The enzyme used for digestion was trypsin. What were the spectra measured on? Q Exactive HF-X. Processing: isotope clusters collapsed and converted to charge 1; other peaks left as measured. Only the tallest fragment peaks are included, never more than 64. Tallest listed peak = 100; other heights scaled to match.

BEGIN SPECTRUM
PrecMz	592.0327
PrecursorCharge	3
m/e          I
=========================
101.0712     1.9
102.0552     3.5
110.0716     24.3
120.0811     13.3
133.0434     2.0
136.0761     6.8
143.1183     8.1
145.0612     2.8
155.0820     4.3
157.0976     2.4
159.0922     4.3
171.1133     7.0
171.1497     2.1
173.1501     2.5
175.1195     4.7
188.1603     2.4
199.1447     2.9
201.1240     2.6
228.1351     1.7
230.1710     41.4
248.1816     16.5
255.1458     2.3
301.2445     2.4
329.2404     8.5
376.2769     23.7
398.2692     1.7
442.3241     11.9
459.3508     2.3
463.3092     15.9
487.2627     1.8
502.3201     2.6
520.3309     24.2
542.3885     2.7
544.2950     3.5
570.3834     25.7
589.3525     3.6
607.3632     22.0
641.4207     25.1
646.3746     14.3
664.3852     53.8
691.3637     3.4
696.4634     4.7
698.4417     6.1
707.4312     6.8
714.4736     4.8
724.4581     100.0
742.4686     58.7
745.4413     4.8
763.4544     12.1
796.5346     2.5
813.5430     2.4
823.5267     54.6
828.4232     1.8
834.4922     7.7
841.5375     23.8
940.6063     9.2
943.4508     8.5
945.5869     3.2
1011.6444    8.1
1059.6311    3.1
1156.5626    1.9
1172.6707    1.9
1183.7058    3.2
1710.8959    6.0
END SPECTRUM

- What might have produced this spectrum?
  [TMT6plex]-VLQATVVAVGSGSK[TMT6plex] (99%)

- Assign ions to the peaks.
  101.0712 is immonium Q | 143.1183 is internal VA-CO | 145.0612 is internal GS | 157.0976 is internal VG | 171.1133 is internal VA | 171.1497 is internal VV-CO | 199.1447 is internal VV | 201.1240 is internal TV | 228.1351 is internal AVG | 230.1710 is whole tag | 301.2445 is a1 | 329.2404 is b1 | 376.2769 is y1 | 442.3241 is b2 | 463.3092 is y2 | 502.3201 is y3-H2O | 520.3309 is y3 | 542.3885 is a3 | 570.3834 is b3 | 589.3525 is y4-H2O | 607.3632 is y4 | 641.4207 is b4 | 646.3746 is y5-H2O | 664.3852 is y5 | 714.4736 is a5 | 724.4581 is b5-H2O | 742.4686 is b5 | 745.4413 is y6-H2O | 763.4544 is y6 | 813.5430 is a6 | 823.5267 is b6-H2O | 834.4922 is y7 | 841.5375 is b6 | 940.6063 is b7 | 1011.6444 is b8

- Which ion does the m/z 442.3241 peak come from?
  At m/z 442.3241: b2, corresponding to the first 2 residues (VL), charge 1+.

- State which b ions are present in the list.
  b1, b2, b3, b4, b5, b6, b7 and b8.

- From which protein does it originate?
  10 kDa heat shock protein, mitochondrial (HSPE1, P61604), residues 41 to 54.

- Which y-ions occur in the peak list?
  y1, y2, y3, y4, y5, y6 and y7.